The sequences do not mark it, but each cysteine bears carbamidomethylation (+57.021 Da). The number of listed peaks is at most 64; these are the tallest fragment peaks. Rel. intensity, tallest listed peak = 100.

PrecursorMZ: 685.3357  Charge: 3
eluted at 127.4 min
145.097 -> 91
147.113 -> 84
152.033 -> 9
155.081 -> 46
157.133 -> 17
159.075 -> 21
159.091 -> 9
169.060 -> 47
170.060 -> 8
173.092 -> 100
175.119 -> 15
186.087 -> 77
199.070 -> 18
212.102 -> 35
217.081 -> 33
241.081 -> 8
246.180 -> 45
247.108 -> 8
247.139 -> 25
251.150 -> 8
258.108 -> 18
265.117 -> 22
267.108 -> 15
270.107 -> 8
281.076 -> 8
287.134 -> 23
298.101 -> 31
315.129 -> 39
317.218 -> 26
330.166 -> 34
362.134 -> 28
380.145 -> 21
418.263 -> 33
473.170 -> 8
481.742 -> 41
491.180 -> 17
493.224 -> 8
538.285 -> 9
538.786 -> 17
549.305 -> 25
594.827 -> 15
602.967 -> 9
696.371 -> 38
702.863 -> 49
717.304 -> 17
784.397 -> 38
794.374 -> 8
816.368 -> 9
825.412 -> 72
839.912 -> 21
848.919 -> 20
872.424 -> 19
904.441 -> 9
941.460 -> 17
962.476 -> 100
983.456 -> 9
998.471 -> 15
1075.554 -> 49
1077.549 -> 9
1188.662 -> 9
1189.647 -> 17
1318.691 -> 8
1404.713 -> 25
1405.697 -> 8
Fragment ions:
b2	173.092
y8	962.476
a2	145.097
y1	147.113
internal GQ	186.087
y7	825.412
y9	1075.554
y12++	702.863
b2-H2O	155.081
y2	246.180
y8++	481.742
internal GQE	315.129
y6	696.371
y13++	784.397
b3-H2O	212.102
internal SEL	330.166
internal SE	217.081
y4	418.263
internal EYS-H2O	362.134
y3	317.218
y5	549.305
y12	1404.713
internal TGQ	287.134
internal TG	159.075
y14-H2O++	839.912
internal EYS	380.145
y14++	848.919
internal QE	258.108
internal SE-H2O	199.070
y16++	941.460
y10++	594.827
internal HE	267.108
y10	1188.662
y9++	538.285
y15-NH3++	904.441
y17-NH3++	983.456
internal LH	251.150
Candidate peptides: {"ATGQEYSELLHEFMTAVK": "99%"}
Modified residues: none
Molecular formula: C91H140N22O30S
Calculated mass: 2052.9826 Da
Bond coverage: 14 of 17
Protein match: Malic enzyme (LOC100796117, I1J4J6)
Position in protein: 253-270
Precursor neutral mass: 2052.985 Da

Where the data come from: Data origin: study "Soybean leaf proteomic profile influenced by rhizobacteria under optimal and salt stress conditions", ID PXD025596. Species of origin: Glycine max. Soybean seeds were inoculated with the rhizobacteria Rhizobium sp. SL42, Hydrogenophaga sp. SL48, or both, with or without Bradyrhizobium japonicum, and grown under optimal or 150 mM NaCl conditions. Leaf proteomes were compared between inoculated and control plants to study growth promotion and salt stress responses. Experimental condition: material: leaf; setting: growth chamber, vermiculite; time: 28 days after planting. Proteolytic enzyme: trypsin. Instrument of acquisition: Q Exactive HF.